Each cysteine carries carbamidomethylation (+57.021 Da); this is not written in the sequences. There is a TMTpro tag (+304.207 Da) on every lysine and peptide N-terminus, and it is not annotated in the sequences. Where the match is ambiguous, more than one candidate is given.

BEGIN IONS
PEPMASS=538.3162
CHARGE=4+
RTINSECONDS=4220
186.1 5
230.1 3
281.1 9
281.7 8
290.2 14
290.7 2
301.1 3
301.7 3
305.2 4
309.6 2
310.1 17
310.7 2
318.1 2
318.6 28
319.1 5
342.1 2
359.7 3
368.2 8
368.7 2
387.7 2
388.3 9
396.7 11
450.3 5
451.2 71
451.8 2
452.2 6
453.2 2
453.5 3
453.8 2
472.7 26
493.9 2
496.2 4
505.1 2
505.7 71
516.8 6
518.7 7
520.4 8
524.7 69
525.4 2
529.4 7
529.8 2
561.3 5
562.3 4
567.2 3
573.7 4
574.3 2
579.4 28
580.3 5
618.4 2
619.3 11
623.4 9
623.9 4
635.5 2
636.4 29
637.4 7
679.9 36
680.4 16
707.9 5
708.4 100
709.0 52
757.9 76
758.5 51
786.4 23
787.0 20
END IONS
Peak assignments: 451.2 = y1; 579.4 = y2; 290.2 = y2++; 636.4 = y3; 318.6 = y3++; 396.7 = y5++; 623.4 = b8++; 679.9 = b9++; 708.4 = b10++; 757.9 = b11++; 561.3 = y2-H2O; 619.3 = y3-NH3; 281.1 = b2++ or y2-H2O++; 786.4 = b12++ or b4-NH3; 580.3 = y2 13C; 637.4 = y3 13C
Proposed sequence: RVENVEDVLGVGQK
Estimated probability: 99%
Modified residues: only the fixed ones
Elemental formula: C81[13C]14H162N22[15N]4O29
Theoretical neutral mass: 2149.2352 Da
Share of listed intensity explained: 49%
Cleavages seen: 6 of 13
Organism: Streptomyces formicae
Precursor neutral mass: 2149.236 Da

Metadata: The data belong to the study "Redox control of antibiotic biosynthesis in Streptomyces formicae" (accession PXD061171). Derived from Streptomyces formicae. The sample: material: whole-cell biomass; medium: SFM agar; time: 5 days growth. Digestion enzyme: trypsin. Instrument and fragmentation method: Orbitrap Eclipse, CID. Fragment masses are of low resolution, good to about 0.5 m/z.